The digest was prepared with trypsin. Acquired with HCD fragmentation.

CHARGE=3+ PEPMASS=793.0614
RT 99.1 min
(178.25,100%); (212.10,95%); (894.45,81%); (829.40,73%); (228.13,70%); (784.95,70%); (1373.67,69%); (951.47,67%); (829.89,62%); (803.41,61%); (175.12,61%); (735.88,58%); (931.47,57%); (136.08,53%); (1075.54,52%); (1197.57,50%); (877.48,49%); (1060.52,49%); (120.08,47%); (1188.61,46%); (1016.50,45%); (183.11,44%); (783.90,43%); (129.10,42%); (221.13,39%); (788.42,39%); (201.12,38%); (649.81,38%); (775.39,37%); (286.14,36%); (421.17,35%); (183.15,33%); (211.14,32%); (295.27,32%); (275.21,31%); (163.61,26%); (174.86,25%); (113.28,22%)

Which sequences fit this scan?
LNTFNLQTFTHEQWSNIQR
Confidence: high
Competing matches: n/a

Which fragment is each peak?
175.12 is y1, 803.41 is y6, 931.47 is y7, 1060.52 is y8, 1197.57 is y9, 649.81 is y10^2, 894.45 is y14^2, 951.47 is y15^2, 1075.54 is y17^2, 228.13 is b2, 829.40 is y13-NH3^2, 1016.50 is y16-NH3^2, 120.08 is imm. F

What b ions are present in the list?
b2.

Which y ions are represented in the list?
y1, y6, y7, y8, y9, y10, y14, y15 and y17.

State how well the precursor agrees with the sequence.
A theoretical m/z of 793.0610 puts the error at +0.5 ppm.